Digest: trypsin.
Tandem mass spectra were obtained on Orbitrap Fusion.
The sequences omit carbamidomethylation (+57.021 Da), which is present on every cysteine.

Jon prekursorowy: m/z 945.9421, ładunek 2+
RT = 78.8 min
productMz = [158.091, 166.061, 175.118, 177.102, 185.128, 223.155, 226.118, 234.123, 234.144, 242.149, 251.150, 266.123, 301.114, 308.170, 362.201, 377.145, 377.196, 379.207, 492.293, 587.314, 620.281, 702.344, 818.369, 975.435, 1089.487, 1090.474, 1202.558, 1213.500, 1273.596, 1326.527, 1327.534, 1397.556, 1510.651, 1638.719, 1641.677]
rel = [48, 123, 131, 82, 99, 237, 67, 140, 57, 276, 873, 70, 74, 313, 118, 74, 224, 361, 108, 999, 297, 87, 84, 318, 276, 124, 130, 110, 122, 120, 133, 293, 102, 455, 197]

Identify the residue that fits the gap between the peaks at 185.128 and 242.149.
Subtraction gives 57.021, which matches the residue mass of glycine (G) (57.021).

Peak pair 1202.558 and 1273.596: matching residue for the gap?
Between the peaks lies a gap of 71.038, matching alanine (A), for which the residue mass is 71.037.

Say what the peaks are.
y2 234.144 | y3 362.201 | y5 587.314 | y6 702.344 | y9 975.435 | y10 1089.487 | y11 1202.558 | y12 1273.596 | b2 185.128 | b3 242.149 | internal NDA 301.114 | internal FND 377.145

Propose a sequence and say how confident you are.
LAGFNDALNGTDDPQQSK
Confidence in the match: 99%
Further peaks fit a co-eluting peptide: LHGALANMCSVDQDMAR (2+, m/z 944.93): y1 175.118 | b2 251.150 | b3 308.170 | y3 377.196 | b4 379.207 | b5 492.293 | y5 620.281 | y11 1326.527 | y12 1397.556